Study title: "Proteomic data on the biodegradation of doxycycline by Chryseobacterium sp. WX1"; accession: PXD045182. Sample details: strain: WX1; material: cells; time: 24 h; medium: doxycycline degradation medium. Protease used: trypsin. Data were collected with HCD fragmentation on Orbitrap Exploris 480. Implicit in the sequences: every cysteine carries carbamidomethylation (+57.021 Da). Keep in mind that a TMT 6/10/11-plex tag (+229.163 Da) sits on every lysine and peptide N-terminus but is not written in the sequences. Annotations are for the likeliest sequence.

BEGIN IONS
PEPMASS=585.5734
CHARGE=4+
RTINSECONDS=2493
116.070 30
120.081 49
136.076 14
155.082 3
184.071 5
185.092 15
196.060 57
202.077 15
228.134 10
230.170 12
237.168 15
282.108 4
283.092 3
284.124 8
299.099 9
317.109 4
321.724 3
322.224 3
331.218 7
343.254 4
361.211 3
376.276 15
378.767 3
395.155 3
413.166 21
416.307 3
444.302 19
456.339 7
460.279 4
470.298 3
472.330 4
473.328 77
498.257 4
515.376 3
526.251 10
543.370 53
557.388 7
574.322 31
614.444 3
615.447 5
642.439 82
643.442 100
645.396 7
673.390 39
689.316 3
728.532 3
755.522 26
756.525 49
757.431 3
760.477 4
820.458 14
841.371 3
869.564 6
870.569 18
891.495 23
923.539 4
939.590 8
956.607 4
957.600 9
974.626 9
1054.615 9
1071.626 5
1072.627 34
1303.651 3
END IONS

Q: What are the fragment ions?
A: 120.081 is Imm-F; 136.076 is Imm-Y; 230.170 is cleaved tag; 237.168 is y2^2; 284.124 is int PGE; 361.211 is b1; 376.276 is y1; 413.166 is int PGEE; 460.279 is b2; 473.328 is y2; 526.251 is int PGEEI; 574.322 is b3; 645.396 is a4; 673.390 is b4; 689.316 is int PGEEIY; 760.477 is y5; 820.458 is b5; 891.495 is b6; 923.539 is y6; 1303.651 is b10

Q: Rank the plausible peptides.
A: MVNVFAPGEEIYSTVPK
Estimated confidence: secure, 99%

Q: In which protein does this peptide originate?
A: Peptidase S8 (EG352_20950, A0AAD0YZY5, Chryseobacterium indologenes), residues 449 to 465 (not unique: other genes encoding it, 2).

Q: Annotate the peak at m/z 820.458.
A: Peak at m/z 820.458, assigned b5: the first 5 residues (MVNVF), charge 1+.

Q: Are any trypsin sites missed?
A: Missed sites: 0.